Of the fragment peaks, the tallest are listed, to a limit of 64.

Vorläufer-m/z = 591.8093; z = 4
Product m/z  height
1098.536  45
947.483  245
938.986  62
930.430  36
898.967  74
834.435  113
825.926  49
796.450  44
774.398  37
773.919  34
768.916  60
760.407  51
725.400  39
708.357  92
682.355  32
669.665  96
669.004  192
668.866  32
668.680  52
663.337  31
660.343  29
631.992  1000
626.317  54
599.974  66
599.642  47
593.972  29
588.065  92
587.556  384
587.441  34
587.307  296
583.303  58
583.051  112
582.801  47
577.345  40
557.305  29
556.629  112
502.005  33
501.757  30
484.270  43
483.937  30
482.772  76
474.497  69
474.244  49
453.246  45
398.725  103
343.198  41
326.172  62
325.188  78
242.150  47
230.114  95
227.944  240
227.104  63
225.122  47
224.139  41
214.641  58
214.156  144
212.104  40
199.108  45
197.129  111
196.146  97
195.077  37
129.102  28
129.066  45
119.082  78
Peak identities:
y3(2+)	214.641
y7	796.450
y7(2+)	398.725
y9(2+)	482.772
y12(2+)	668.866
y13(2+)	725.400
y13(3+)	483.937
y14(2+)	768.916
y15(2+)	834.435
y15(3+)	556.629
y16(2+)	898.967
y16(3+)	599.642
y17(2+)	947.483
y17(3+)	631.992
y19(3+)	708.357
b2	242.150
b3	343.198
y6-17	682.355
y12-17(2+)	660.343
y14-17(2+)	760.407
y15-17(2+)	825.926
y17-17(2+)	938.986
b2-18	224.139
b2-17	225.122
b3-18	325.188
b3-17	326.172
b4-18	453.246
a2	214.156
p-18(4+)	587.307
p-17(4+)	587.556
int. PE-28	199.108
int. TQ-18	212.104
int. PE	227.104
int. TQ	230.114
y13(3+) 13C	484.270
y16(3+) 13C	599.974
Best hit: QLTQPEMSLSREPAPAAERPR
Est. probability: 99%
PTMs: none | Elemental formula: C99H166N32O33S | Precursor error: +2.8 ppm | Explained intensity: 68% | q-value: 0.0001 | Observed mass: 2363.208 Da | Residues the ladder does not order: Q1-L2, S10-E12, P13-A14, P15-E18, R19-R21

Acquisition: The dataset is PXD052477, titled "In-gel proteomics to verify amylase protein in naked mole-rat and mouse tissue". Species in the dataset: Mus musculus and Heterocephalus glaber. Conditions of this sample: extract: in-gel tryptic digest. Protease: trypsin. Peptides were fragmented with HCD and the spectra were recorded on Orbitrap Exploris 480.